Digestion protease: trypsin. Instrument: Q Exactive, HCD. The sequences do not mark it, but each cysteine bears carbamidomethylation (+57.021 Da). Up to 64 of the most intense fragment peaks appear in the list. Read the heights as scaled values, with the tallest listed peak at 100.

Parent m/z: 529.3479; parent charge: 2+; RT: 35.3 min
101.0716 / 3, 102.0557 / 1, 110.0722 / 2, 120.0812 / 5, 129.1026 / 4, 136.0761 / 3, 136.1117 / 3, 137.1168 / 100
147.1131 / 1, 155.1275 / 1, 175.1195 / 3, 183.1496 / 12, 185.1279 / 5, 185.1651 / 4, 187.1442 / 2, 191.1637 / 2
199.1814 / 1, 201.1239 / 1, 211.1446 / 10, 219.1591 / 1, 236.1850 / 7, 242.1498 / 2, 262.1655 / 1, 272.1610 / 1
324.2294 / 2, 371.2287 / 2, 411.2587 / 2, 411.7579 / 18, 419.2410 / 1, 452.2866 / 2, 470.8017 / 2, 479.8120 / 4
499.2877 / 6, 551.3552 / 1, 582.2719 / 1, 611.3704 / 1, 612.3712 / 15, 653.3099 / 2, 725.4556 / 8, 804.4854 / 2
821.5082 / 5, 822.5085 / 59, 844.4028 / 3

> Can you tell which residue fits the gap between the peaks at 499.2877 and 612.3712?
Here the gap is 113.0835, a match for leucine or isoleucine (L/I) with its residue mass of 113.0841.

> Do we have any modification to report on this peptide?
Yes. Reportable: a heavy SILAC label on K2 and a heavy SILAC label on R9.

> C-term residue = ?
Arginine (R)

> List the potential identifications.
VK(+8)PLLQVSR(+10) (firm)

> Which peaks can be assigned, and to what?
101.0716 imm Q | 183.1496 int. PL-CO | 185.1279 y1 | 211.1446 int. PL | 219.1591 b2-NH3 | 236.1850 b2 | 242.1498 int. LQ | 272.1610 y2 | 324.2294 int. PLL | 371.2287 y3 | 411.7579 y7++ | 452.2866 int. PLLQ | 479.8120 y8++ | 499.2877 y4 | 551.3552 int. PLLQV | 612.3712 y5 | 725.4556 y6 | 822.5085 y7

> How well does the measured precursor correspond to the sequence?
Taking 529.3460 as the calculated m/z, the error equals +3.6 ppm.

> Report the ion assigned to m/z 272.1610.
m/z 272.1610: y2, the last 2 residues (SR), charge 1+.

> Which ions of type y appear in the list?
y1, y2, y3, y4, y5, y6, y7 and y8.

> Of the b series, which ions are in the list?
b2.